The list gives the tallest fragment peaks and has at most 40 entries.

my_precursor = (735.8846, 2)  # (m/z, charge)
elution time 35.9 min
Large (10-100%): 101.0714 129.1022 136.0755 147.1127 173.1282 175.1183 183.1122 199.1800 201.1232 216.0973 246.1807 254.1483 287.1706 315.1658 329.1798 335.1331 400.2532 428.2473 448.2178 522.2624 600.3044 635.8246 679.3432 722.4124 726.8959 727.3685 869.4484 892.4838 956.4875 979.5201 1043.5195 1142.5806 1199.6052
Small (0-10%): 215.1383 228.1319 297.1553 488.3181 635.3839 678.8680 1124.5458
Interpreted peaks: y1 147.1127 | y2 246.1807 | y3 488.3181 | y4 635.3839 | y5 722.4124 | y6 869.4484 | y7 956.4875 | y8 1043.5195 | y8^2 522.2624 | y9 1142.5806 | y10 1199.6052 | y10^2 600.3044 | y11^2 635.8246 | y12^2 679.3432 | b2 201.1232 | b4 329.1798 | b5 428.2473 | y1-H2O 129.1022 | y7-CH4SO 892.4838 | y8-CH4SO 979.5201 | b2-H2O 183.1122 | b3-H2O 254.1483 | a2 173.1282 | a5 400.2532 | p-NH3^2 727.3685 | int(SAG) 216.0973 | int(AGV) 228.1319 | int(SAGV) 315.1658
ID: ISAGVSSM(+15.99)SFK(+114.04)VK (99%)
Modifications: oxidation on M8 and a diglycine remnant of ubiquitin on K11 | Monoisotopic mass: 1469.7548 Da | Matched intensity: 79% | Neutral mass: 1469.755 Da

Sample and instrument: Organism(s): Arabidopsis thaliana. The proteins had been digested by trypsin. The instrument in this experiment was Q Exactive Plus; ions were fragmented by HCD.